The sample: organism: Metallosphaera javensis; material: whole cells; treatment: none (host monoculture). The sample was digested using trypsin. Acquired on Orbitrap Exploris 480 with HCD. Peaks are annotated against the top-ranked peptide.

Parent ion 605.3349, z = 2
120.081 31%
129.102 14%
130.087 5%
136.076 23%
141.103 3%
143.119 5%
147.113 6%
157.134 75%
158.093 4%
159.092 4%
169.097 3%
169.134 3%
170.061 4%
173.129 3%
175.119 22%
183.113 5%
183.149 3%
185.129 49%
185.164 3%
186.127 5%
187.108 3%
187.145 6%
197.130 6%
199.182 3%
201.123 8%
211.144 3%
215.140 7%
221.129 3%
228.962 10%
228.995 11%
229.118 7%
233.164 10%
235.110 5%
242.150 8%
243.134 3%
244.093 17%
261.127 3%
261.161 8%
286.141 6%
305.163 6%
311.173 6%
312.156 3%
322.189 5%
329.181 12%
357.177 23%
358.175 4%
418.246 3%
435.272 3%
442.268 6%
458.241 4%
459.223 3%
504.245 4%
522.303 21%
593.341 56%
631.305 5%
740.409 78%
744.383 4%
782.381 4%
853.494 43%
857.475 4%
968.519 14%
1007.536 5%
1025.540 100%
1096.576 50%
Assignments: F immonium = 120.081; a2 = 157.134; y1-NH3 = 158.093; int. SL-CO = 173.129; y1 = 175.119; int. SL-H2O = 183.113; b2 = 185.129; int. SL = 201.123; int. DL = 229.118; int. LF-CO = 233.164; b3 = 242.150; int. AGD = 244.093; int. LF = 261.161; int. GDL = 286.141; y2-NH3 = 305.163; y2 = 322.189; a4 = 329.181; b4 = 357.177; y3-NH3 = 418.246; y3 = 435.272; y4 = 522.303; y5 = 593.341; y6 = 740.409; y7 = 853.494; y8 = 968.519; y9-H2O = 1007.536; y9 = 1025.540; y10 = 1096.576
Rank 1: LAGDLFASLFR
ID confidence: confident, 99%
Formula: C57H88N14O15; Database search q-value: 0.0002; Order taken from the database: none